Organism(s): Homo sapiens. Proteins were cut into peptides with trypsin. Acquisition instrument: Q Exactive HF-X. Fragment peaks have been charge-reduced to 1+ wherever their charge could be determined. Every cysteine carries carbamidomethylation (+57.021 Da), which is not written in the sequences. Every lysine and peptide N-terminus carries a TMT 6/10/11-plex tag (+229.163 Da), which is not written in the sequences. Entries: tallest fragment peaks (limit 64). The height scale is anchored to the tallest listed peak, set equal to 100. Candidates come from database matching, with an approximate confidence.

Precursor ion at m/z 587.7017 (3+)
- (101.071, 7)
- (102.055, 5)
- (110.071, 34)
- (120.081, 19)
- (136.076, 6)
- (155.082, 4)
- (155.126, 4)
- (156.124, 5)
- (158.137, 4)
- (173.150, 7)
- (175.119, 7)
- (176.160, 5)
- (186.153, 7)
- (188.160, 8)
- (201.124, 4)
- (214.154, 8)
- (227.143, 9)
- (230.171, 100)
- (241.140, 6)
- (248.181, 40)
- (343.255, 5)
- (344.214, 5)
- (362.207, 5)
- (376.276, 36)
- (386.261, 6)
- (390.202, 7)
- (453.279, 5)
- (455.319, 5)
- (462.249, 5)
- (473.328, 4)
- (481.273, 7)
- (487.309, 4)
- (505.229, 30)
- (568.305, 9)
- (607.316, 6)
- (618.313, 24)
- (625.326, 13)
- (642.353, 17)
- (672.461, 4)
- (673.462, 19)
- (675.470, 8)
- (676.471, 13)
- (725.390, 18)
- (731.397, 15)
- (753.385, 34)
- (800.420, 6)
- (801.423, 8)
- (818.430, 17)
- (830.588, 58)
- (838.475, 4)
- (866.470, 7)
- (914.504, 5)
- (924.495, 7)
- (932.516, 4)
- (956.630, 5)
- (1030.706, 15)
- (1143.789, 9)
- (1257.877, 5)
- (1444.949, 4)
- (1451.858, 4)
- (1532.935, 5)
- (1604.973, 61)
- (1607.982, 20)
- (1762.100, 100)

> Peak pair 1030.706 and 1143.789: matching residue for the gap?
Gap of 113.083 observed, consistent with residue mass 113.084 for leucine or isoleucine (L/I).

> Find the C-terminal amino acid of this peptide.
It is lysine (K).

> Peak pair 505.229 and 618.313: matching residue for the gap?
The separation is 113.084, consistent with leucine or isoleucine (L/I) at residue mass 113.084.

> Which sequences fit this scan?
CDLISIPKK (prob. 0.99)

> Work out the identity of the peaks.
230.171 cleaved tag; 362.207 a1; 376.276 y1; 390.202 b1; 505.229 b2; 618.313 b3; 731.397 b4; 800.420 b5-H2O; 818.430 b5; 830.588 y3; 1030.706 y5; 1143.789 y6